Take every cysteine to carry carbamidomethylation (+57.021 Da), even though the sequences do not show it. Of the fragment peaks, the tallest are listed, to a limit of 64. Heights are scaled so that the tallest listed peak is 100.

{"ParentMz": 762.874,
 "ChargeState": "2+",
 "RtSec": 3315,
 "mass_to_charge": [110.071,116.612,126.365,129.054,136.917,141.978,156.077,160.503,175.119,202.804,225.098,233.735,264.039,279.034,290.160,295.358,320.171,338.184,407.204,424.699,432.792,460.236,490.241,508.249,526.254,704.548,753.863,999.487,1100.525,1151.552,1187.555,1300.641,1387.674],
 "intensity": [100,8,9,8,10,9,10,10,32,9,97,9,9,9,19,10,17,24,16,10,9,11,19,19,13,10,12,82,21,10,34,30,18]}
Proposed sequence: HSLSTPEGAAAAAADR
Confidence: 0.90
Molecular formula: C62H101N21O24
Calculated mass: 1523.7328 Da
From protein: Uncharacterized protein (CHLRE_06g303850v5, A0A2K3DR53)
Organism: Chlamydomonas reinhardtii
Precursor neutral mass: 1523.733 Da
Order not shown by the fragments: P6-D15
Fragment ions:
- Imm-H, 110.071
- b2, 225.098
- y11, 999.487
- y13, 1187.555
- y1, 175.119
- y14, 1300.641
- b3, 338.184
- y12, 1100.525
- b5-18, 508.249
- y15, 1387.674
- b3-18, 320.171
- b4-18, 407.204
- b5, 526.254
- parent-18^2, 753.863

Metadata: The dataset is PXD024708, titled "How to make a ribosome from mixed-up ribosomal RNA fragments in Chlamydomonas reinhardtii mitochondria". The material is from Chlamydomonas reinhardtii. Proteins were digested with trypsin. The measurements were made on Q Exactive.